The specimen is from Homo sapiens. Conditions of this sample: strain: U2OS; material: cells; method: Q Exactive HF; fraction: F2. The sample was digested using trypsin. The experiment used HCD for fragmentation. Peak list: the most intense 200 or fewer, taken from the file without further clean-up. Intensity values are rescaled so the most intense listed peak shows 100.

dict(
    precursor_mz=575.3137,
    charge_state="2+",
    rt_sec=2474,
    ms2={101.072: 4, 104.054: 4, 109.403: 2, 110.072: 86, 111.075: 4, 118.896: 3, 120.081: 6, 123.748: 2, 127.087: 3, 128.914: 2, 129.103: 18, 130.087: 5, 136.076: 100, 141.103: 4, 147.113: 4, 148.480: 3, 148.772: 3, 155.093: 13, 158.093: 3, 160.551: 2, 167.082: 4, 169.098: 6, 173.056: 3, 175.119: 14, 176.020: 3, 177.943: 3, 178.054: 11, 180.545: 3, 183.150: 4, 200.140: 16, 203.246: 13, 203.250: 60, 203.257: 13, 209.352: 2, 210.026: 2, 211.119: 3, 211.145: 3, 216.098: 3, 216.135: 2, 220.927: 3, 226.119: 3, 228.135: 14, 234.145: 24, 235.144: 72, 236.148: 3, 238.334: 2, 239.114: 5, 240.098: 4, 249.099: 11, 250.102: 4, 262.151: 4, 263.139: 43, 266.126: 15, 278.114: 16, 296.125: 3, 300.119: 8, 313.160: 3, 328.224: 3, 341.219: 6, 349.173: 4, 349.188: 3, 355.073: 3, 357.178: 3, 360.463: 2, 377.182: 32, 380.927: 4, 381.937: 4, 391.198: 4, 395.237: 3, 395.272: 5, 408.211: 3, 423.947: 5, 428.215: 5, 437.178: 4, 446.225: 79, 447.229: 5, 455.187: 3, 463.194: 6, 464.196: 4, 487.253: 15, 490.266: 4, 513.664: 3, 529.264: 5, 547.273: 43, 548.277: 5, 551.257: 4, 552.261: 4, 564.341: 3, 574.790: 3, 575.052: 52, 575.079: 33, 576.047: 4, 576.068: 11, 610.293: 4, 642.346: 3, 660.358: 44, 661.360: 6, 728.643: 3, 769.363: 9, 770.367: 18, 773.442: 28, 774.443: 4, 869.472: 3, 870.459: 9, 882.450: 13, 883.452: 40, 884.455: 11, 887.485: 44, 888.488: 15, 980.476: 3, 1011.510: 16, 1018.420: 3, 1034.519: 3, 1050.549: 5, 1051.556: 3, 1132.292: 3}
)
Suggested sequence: VYNLLTPDSK
Estimated confidence: confident
Other possibilities: none close
Calculated monoisotopic mass: 1148.6077 Da
Matched intensity: 51%
Cleavages seen: 9 of 9
Protein match: Zinc finger transcription factor Trps1 (TRPS1, Q9UHF7)
Measured neutral mass: 1148.613 Da
Assigned peaks: 147.113 y1, 234.145 y2, 349.173 y3, 446.225 y4, 547.273 y5, 660.358 y6, 773.442 y7, 887.485 y8, 1050.549 y9, 263.139 b2, 377.182 b3, 490.266 b4, 129.103 y1-H2O, 130.087 y1-NH3, 216.135 y2-H2O, 428.215 y4-H2O, 529.264 y5-H2O, 642.346 y6-H2O, 869.472 y8-H2O, 870.459 y8-NH3, 235.144 a2, 349.188 a3, 200.140 internal-NL-CO, 228.135 internal-NL, 278.114 internal-YN, 300.119 internal-PDS, 328.224 internal-LLT, 341.219 internal-NLL, 391.198 internal-YNL, 136.076 immonium Y, 236.148 a2 isotope, 447.229 y4 isotope, 548.277 y5 isotope, 661.360 y6 isotope, 774.443 y7 isotope, 888.488 y8 isotope, 1051.556 y9 isotope